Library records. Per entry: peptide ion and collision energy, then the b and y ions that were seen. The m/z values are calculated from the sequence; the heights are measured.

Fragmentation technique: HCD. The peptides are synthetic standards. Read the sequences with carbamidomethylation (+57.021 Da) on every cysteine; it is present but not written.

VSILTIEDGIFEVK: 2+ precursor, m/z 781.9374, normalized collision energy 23
[
'147.113' '151' = y1
'187.108' '99' = b2
'246.181' '155' = y2
'300.192' '373' = b3
'375.224' '143' = y3
'413.276' '392' = b4
'514.324' '195' = b5
'522.292' '225' = y4
'525.279' '13' = y9++
'575.803' '27' = y10++
'627.408' '125' = b6
'632.345' '119' = y11++
'635.376' '38' = y5
'688.887' '222' = y12++
'692.398' '180' = y6
'732.403' '27' = y13++
'756.450' '65' = b7
'807.425' '274' = y7
'871.477' '73' = b8
'928.499' '31' = b9
'936.467' '809' = y8
'1041.583' '65' = b10
'1049.551' '562' = y9
'1150.599' '999' = y10
'1188.651' '32' = b11
'1263.683' '348' = y11
'1317.694' '38' = b12
'1376.767' '38' = y12
'1416.762' '27' = b13
'1463.799' '15' = y13
]

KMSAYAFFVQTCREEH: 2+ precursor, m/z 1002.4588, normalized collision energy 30
[
'156.077' '999' = y1
'260.143' '174' = b2
'285.119' '98' = y2
'347.175' '119' = b3
'418.212' '260' = b4
'581.275' '386' = b5
'652.312' '444' = b6
'712.325' '129' = y11++
'730.294' '207' = y5
'799.381' '315' = b7
'831.341' '438' = y6
'872.891' '242' = y14++
'924.924' '430' = b15++
'938.411' '319' = y15++
'946.449' '315' = b8
'959.400' '722' = y7
'1045.518' '174' = b9
'1058.468' '599' = y8
'1205.537' '729' = y9
'1352.605' '420' = y10
'1423.642' '326' = y11
]

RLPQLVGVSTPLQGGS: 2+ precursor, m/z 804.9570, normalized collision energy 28
[
'106.050' '19' = y1
'163.071' '25' = y2
'220.093' '15' = y3
'270.192' '149' = b2
'348.151' '281' = y4
'367.245' '6' = b3
'432.277' '80' = b8++
'461.235' '19' = y5
'475.793' '7' = b9++
'495.304' '88' = b4
'526.317' '10' = b10++
'558.288' '906' = y6
'574.843' '34' = b11++
'608.388' '150' = b5
'631.385' '52' = b12++
'659.336' '123' = y7
'695.414' '119' = b13++
'707.456' '580' = b6
'723.925' '178' = b14++
'746.368' '98' = y8
'752.436' '38' = b15++
'764.478' '86' = b7
'845.436' '11' = y9
'863.546' '491' = b8
'902.458' '139' = y10
'950.578' '164' = b9
'1001.526' '33' = y11
'1051.626' '999' = b10
'1114.610' '11' = y12
'1261.763' '351' = b12
'1339.722' '57' = y14
'1389.821' '62' = b13
]

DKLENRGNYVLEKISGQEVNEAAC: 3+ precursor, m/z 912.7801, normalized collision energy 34
[
'179.048' '999' = y1
'244.129' '38' = b2
'250.086' '422' = y2
'321.123' '57' = y3
'357.213' '26' = b3
'450.165' '13' = y4
'464.236' '11' = b8++
'486.256' '22' = b4
'545.767' '43' = b9++
'564.208' '10' = y5
'595.302' '57' = b10++
'651.844' '33' = b11++
'716.365' '54' = b12++
'756.400' '28' = b6
'836.954' '50' = b14++
'880.471' '30' = b15++
'905.438' '12' = y16++
'908.981' '16' = b16++
'927.464' '22' = b8
'973.010' '21' = b17++
'1037.532' '50' = b18++
'1087.066' '22' = b19++
'1090.528' '29' = b9
'1144.088' '25' = b20++
'1189.596' '47' = b10
'1208.609' '23' = b21++
'1302.680' '28' = b11
'1431.723' '28' = b12
]

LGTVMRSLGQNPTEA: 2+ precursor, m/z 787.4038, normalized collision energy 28
[
'171.113' '102' = b2
'272.160' '66' = b3
'417.198' '516' = y4
'522.287' '49' = b10++
'531.241' '106' = y5
'579.308' '127' = b11++
'658.370' '108' = b6
'678.359' '109' = b13++
'742.880' '157' = b14++
'745.403' '77' = b7
'858.487' '257' = b8
'915.508' '105' = b9
'1043.567' '348' = b10
'1157.609' '999' = b11
'1355.710' '75' = b13
]